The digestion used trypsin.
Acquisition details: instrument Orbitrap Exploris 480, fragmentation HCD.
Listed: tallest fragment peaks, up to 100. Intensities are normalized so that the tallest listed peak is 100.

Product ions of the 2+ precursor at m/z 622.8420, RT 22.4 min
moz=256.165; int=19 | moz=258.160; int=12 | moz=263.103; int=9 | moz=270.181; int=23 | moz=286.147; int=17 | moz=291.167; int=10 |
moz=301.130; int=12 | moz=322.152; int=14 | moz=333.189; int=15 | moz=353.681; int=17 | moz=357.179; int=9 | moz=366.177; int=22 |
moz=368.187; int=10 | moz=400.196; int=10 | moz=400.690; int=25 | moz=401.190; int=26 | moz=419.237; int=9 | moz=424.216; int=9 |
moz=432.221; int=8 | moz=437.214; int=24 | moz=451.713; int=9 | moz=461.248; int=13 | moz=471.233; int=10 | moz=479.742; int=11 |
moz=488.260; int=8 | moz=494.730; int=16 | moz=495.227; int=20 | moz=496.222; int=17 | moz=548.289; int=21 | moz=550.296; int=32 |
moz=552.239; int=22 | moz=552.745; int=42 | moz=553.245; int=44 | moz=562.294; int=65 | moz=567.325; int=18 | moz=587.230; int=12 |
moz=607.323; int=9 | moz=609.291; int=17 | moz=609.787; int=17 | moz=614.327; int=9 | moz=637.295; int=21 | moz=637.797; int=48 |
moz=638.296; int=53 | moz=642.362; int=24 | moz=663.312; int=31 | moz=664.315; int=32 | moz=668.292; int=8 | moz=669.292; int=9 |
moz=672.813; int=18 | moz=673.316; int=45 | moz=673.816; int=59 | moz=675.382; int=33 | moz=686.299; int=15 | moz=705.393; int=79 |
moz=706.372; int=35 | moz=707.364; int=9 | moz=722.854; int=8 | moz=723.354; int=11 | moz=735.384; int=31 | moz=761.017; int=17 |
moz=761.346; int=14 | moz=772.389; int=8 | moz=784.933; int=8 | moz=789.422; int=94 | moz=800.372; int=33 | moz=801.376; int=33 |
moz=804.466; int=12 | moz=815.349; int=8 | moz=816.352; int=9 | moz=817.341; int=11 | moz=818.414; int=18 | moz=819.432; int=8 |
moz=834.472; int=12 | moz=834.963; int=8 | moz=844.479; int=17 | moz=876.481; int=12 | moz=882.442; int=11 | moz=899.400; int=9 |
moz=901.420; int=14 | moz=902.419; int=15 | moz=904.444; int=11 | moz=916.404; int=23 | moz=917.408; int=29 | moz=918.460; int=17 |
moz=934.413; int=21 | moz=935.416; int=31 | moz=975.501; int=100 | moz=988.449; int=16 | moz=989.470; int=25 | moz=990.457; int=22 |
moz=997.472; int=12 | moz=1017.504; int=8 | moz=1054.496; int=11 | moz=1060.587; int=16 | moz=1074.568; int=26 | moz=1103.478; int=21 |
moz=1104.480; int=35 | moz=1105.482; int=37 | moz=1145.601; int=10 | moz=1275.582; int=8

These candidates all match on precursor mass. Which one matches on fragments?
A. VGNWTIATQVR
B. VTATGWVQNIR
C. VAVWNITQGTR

C, peptide VAVWNITQGTR. In terms of matched b and y ions, the counts are 1 for A, 1 for B and 10 for C.

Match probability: 99%
Annotation:
| m/z | ion |
|---|---|
| 333.189 | y3 |
| 461.248 | y4 |
| 562.294 | y5 |
| 675.382 | y6 |
| 789.422 | y7 |
| 975.501 | y8 |
| 488.260 | y8^2+ |
| 1074.568 | y9 |
| 1145.601 | y10 |
| 270.181 | b3 |
| 258.160 | y2-H2O |
| 772.389 | y7-NH3 |
| 479.742 | y8-NH3^2+ |
| 614.327 | p-NH3^2+ |
| 400.196 | VWN internal |
| 471.233 | AVWN internal |
Likely also present: IAAANVPAFVSGK [z=2] - b3 256.165, y3 291.167, y7 705.393, y8 804.466